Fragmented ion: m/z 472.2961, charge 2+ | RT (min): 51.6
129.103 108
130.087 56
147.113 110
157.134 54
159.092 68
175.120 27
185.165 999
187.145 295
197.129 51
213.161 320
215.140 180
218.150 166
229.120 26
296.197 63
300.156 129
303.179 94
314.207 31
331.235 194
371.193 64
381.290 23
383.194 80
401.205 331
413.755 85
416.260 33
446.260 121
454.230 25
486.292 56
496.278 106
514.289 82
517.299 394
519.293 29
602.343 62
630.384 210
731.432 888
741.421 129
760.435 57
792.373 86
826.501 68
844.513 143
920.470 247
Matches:
  VLTIADIAK	99%
Molecular formula: C43H78N10O13 | Calculated monoisotopic mass: 942.5750 Da | Precursor error: +2.8 ppm | Explained intensity: 80% | Protein: Ubiquinone biosynthesis protein UbiU (ubiU, Q577A6) | Location: 143-151 | Species: Brucella abortus | Measured neutral mass: 942.578 Da | Order not fixed by the main ion series: none
Ion assignments: 129.103 y_1-H2O; 130.087 y_1-NH3; 147.113 y_1; 185.165 a_2; 187.145 int. LT-CO; 197.129 int. LT-H2O; 213.161 b_2; 215.140 int. LT; 218.150 y_2; 229.120 int. DI; 296.197 b_3-H2O; 300.156 int. IAD; 314.207 b_3; 331.235 y_3; 371.193 int. ADIA; 401.205 int. TIAD; 413.755 y_8-H2O²⁺; 446.260 y_4; 517.299 y_5; 630.384 y_6; 731.432 y_7; 826.501 y_8-H2O; 844.513 y_8

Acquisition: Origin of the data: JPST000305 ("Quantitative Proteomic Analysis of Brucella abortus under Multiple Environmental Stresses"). Biological source: Brucella abortus. Protein cleavage by trypsin. Run on Q Exactive.